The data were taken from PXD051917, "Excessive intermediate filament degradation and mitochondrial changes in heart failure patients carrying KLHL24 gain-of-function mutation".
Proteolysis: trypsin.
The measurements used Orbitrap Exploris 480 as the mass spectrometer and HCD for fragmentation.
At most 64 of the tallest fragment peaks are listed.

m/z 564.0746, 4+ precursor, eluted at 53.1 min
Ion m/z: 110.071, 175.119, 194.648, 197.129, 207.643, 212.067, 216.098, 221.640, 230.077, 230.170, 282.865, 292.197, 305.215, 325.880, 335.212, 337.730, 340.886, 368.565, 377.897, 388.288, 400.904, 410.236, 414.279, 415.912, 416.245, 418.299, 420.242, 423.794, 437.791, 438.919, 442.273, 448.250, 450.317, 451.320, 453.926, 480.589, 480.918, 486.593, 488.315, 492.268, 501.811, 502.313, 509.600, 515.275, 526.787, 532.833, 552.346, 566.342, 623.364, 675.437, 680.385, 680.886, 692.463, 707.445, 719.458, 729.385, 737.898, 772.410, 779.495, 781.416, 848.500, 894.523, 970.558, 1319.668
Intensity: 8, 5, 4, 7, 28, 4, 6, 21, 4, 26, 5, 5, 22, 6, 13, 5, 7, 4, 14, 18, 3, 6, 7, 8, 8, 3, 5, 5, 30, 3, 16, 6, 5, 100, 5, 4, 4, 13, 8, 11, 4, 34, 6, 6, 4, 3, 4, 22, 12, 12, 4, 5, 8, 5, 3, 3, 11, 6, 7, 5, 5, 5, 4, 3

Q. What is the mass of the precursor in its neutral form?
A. Taking the proton mass 1.00728 off the m/z and then multiplying by 4 gives 2252.269 Da.

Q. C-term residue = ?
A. Lysine, symbol K.

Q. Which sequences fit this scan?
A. [+304.2071]-HK[+304.2071]EQNNDSQLK[+304.2071] (99%)

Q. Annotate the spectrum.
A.
451.320 y1
502.313 b3^2+
437.791 b2^2+
305.215 cleaved tag
566.342 b4^2+
221.640 b1^2+
442.273 b1
377.897 b4^3+
335.212 b3^3+
675.437 y3-17
623.364 b5^2+
492.268 b7^3+
737.898 b7^2+
110.071 imm(H)
416.245 b5^3+ isotope
415.912 b5^3+
692.463 y3
414.279 a1
779.495 y4
772.410 b8-18^2+
216.098 internal SQ
894.523 y5
453.926 b6^3+
781.416 b8^2+
292.197 b2^3+
680.886 b6^2+ isotope
680.385 b6^2+
230.077 internal ND
729.385 b7-17^2+

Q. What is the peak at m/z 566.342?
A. mz=566.342; ion=b4^2+; description=the first 4 residues (HKEQ), charge 2+

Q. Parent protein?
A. Structural maintenance of chromosomes protein 2 (SMC2, O95347), residues 899 to 909.